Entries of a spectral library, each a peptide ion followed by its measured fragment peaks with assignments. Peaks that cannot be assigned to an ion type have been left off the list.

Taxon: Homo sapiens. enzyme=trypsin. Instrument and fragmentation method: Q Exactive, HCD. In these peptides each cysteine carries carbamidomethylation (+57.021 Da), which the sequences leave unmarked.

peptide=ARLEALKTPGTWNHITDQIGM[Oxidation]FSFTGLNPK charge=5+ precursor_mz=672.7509
101.071 7 immonium Q
110.072 9 immonium H
120.081 100 immonium F
129.102 22 y1-18
147.113 6 y1
205.064 9 GM[Oxidation] internal
207.113 13 FS-28 internal
226.155 6 y2-18
235.108 7 FS internal
244.166 30 y2
341.182 9 y3-17
358.208 19 y3
433.266 8 b8-18^2+
442.272 21 b8^2+
525.951 7 b14^3+
526.286 9 b14^3+ isotope
528.314 33 y5
541.309 8 b5
597.327 6 b16^3+
629.361 56 y6
635.671 27 b17^3+
654.393 21 b6
678.356 63 b18^3+
719.892 6 b13^2+
735.058 25 b20^3+
776.429 53 y7
782.487 26 b7
784.070 6 b21^3+
788.423 15 b14^2+
844.965 12 b15^2+
845.461 15 b15^2+ isotope
863.461 43 y8
883.535 11 b8
953.002 15 b17^2+
1010.530 29 y9
1017.030 23 b18^2+
1102.083 10 b20^2+
Posterior probability: 99%

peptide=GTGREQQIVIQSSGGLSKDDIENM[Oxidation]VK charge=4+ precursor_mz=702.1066
101.071 25 immonium Q
129.102 47 y1-18
130.086 15 y1-17
147.113 24 y1
185.165 25 IV-28 internal
213.160 19 IV internal
242.150 30 QI internal
370.178 20 b7-18^2+
370.669 19 b7-17^2+
379.183 42 b7^2+
426.720 30 b8-18^2+
427.215 17 b8-17^2+
435.725 44 b8^2+
485.260 28 b9^2+
507.258 18 y4
629.297 20 b6
636.302 14 y5
711.350 26 y13^2+
722.863 12 y14-64^2+
749.383 14 y6
754.870 34 y14^2+
757.357 91 b7
766.382 27 y15-64^2+
789.374 14 y15-18^2+
798.381 100 y15^2+
830.412 29 y16-64^2+
842.446 31 a8
853.898 74 y16-17^2+
862.410 59 y16^2+
870.443 91 b8
886.956 30 y17-64^2+
910.445 12 y17-17^2+
915.439 14 y8-64
918.952 88 y17^2+
936.487 22 y18-64^2+
941.516 27 a9
968.488 32 y18^2+
969.508 92 b9
979.441 23 y8
1082.596 28 b10
1130.565 16 y10-64
1194.565 19 y10
Posterior probability: 99%

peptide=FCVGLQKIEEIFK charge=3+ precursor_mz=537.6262
101.071 5 immonium Q
120.081 100 immonium F
129.102 20 y1-18
130.086 8 y1-17
133.043 3 immonium C(cam)
143.118 4 GL-28 internal
147.113 14 y1
171.113 3 GL internal
232.111 13 CV-28 internal
242.150 2 LQ internal
243.134 2 IE internal
257.160 2 QK internal
259.092 1 EE internal
260.106 4 CV internal
270.181 2 VGL internal
276.171 3 y2-18
280.111 6 a2
294.181 18 y2
299.171 3 GLQ internal
308.106 18 b2
317.128 6 CVG internal
372.176 4 IEE internal
398.240 2 VGLQ internal
407.265 4 y3
430.211 2 CVGL internal
464.196 2 b4
508.792 4 y8-18^2+
509.285 5 y8-17^2+
517.797 2 y8^2+
574.339 3 y9^2+
602.849 18 y10^2+
643.871 2 y11-17^2+
647.340 2 y5-18
652.383 19 y11^2+
665.349 11 y5
732.398 12 y12^2+
760.423 2 y6-18
778.433 17 y6
906.528 14 y7
1017.562 4 y8-17
1034.586 5 y8
1147.669 2 y9
Posterior probability: 99%